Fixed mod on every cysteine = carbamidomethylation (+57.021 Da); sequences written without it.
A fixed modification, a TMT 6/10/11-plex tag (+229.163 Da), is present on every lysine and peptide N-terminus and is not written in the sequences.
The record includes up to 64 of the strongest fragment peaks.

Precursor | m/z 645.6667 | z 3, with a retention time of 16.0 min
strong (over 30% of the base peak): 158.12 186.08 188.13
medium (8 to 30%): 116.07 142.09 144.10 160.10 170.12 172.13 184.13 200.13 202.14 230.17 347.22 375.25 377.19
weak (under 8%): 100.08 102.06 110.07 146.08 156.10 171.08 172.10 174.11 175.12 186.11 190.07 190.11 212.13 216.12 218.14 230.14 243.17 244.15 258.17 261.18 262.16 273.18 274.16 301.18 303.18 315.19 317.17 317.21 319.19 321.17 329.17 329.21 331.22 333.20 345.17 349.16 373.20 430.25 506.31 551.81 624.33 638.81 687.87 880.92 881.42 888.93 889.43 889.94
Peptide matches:
1. AEEEGKGSQEEAGR: highly likely
Formula: C73[13C]8H133N21[15N]2O31
Calculated monoisotopic mass: 1933.9747 Da
Mass error: +1.8 ppm
Intensity explained: 7%
Cleavages seen: 7 of 13
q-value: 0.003
Observed mass: 1933.978 Da
Annotation: 175.12 (y1), 303.18 (y3), 345.17 (y6++), 624.33 (y10++), 430.25 (b2), 551.81 (b6++), 687.87 (b9++), 102.06 (imm E), 230.17 (whole tag)

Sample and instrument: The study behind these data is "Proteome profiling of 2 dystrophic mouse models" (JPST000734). Material from Mus musculus was analysed. The sample: strain: C57BL/6 background; material: tibialis anterior muscle; health: mixed: healthy and Duchenne muscular dystrophy models; time: 80 weeks of age; multiplexed genotypes: wild type, mdx, mdx52 (3 mice each); fraction: IEF fraction 36. Enzymatic digestion was performed using trypsin. The mass spectrometer used was Q Exactive, with HCD as the fragmentation method.